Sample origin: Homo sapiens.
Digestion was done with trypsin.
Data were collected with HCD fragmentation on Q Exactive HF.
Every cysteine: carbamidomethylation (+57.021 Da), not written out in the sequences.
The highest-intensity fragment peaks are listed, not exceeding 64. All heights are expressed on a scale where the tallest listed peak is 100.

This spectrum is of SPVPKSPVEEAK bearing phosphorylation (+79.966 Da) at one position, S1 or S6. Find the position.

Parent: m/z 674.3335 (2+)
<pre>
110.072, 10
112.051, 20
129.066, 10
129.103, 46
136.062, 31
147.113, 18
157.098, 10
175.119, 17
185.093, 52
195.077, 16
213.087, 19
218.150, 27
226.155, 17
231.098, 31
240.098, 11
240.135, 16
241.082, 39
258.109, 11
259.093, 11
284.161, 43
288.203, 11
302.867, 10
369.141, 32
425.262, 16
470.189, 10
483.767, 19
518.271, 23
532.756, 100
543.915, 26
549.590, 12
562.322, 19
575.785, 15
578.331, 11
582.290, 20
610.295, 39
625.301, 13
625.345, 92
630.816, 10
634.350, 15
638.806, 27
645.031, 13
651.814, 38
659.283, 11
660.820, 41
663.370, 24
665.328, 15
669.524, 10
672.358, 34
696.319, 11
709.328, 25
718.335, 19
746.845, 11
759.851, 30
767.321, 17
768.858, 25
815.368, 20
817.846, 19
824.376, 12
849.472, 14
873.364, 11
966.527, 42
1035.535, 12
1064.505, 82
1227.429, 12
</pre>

The site is S6: SPVPKS(+79.97)PVEEAK. There is a fit between b2 at 185.093, y9++ at 532.756 and y9 at 1064.505 and S6, and none between b2 at 185.093, y9++ at 532.756 and y9 at 1064.505 and S1.

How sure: 99%
Explained peaks: y1-H2O at 129.103, y1 at 147.113, a2 at 157.098, b2 at 185.093, y2 at 218.150, b3 at 284.161, y9-H3PO4++ at 483.767, y9++ at 532.756, b6-H3PO4 at 578.331, y10++ at 582.290, precursor-H3PO4++ at 625.345, y11++ at 630.816, b6-NH3 at 659.283, precursor-H2O++ at 665.328, y6 at 672.358, y9-H3PO4 at 966.527, y9 at 1064.505